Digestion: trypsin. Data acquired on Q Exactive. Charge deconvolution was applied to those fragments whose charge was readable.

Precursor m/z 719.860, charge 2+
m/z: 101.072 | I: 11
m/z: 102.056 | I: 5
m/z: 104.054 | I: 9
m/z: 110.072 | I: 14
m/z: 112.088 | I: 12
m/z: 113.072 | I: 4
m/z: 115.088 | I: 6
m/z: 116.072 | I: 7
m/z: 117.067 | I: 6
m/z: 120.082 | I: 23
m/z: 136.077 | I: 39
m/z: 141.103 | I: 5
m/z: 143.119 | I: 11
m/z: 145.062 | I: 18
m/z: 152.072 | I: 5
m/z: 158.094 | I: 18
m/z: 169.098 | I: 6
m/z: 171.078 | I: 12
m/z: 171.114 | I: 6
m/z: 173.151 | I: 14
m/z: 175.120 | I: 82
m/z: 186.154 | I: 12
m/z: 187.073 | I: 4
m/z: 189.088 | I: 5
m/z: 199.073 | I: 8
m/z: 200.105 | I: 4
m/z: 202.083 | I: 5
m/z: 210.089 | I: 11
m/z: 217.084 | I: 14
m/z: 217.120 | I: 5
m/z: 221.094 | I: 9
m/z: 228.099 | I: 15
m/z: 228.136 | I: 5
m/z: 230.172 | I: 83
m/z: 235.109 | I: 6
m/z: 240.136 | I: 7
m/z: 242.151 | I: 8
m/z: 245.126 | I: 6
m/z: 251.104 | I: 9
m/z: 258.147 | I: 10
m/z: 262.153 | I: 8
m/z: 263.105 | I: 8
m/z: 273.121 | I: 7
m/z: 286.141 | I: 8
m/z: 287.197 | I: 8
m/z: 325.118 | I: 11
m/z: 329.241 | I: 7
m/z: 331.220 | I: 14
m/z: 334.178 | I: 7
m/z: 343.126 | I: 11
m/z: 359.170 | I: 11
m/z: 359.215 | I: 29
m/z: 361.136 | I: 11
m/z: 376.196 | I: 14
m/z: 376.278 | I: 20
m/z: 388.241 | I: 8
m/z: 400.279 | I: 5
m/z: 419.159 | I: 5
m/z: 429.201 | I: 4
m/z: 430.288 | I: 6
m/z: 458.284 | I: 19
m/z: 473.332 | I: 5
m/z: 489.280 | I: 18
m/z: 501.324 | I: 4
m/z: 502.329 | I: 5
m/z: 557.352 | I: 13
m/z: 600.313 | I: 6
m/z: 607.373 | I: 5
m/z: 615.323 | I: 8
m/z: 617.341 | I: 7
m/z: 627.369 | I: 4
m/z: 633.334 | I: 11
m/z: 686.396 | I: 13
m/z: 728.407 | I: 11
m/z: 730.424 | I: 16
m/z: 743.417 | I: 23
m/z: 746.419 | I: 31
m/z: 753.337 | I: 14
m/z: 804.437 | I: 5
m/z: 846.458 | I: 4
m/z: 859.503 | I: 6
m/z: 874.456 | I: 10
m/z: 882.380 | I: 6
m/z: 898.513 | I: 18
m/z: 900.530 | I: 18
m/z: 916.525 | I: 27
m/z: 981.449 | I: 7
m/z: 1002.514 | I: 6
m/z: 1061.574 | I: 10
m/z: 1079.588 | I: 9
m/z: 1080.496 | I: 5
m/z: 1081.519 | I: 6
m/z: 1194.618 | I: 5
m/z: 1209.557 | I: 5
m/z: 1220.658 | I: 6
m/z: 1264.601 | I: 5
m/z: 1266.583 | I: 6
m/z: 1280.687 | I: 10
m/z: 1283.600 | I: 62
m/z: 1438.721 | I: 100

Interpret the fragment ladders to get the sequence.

Since the precursor at m/z 719.860 has charge 2+, its neutral mass is 1437.705 Da.

y ions: C-terminus first, starting mass water plus a proton (19.018):
y1 175.120: +156.102 = R
y 753.337: +578.217 = an unread stretch
y 882.380: +129.043 = E
y 981.449: +99.069 = V
Intact peptide (MH+) less the final y ion: 457.26 = a gap (could be D + L/I, or E + V, or M + P, or N + N, after taking off the terminal +229.16, in either order)

Take a proton (1.007) as the start and read the b series from the N-terminus:
b1 359.215: +358.208 = E with the terminal +229.16
b2 458.284: +99.069 = V
b3 557.352: +99.068 = V
b4 686.396: +129.044 = E
b5 743.417: +57.021 = G
b6 874.456: +131.039 = M
b7 1002.514: +128.058 = Q
b9 1264.601: +262.087 = a gap (could be D + F, or M + M, in either order)
Subtracting water and the last b ion from MH+: 156.10 = R

So far the sequence reads (+229.16)-EVVEGMQ[262.087 Da]R, with masses in place of the unread parts.

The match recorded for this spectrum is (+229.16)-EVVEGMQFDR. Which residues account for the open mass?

The gap of 262.087 is FD, calculated 262.095.
Whole peptide: calculated 1437.713 Da, measured 1437.705.

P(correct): 99%
Identified fragments: 101.072 (immonium Q) | 102.056 (immonium E) | 104.054 (immonium M) | 112.088 (immonium R-NH3) | 120.082 (immonium F) | 158.094 (y1-NH3) | 175.120 (y1) | 230.172 (whole tag) | 273.121 (y2-NH3) | 286.141 (int. VEG) | 331.220 (a1) | 359.215 (b1) | 430.288 (a2) | 458.284 (b2) | 557.352 (b3) | 686.396 (b4) | 743.417 (b5) | 753.337 (y6) | 846.458 (a6) | 874.456 (b6) | 882.380 (y7) | 981.449 (y8) | 1002.514 (b7) | 1264.601 (b9) | 1438.721 (parent)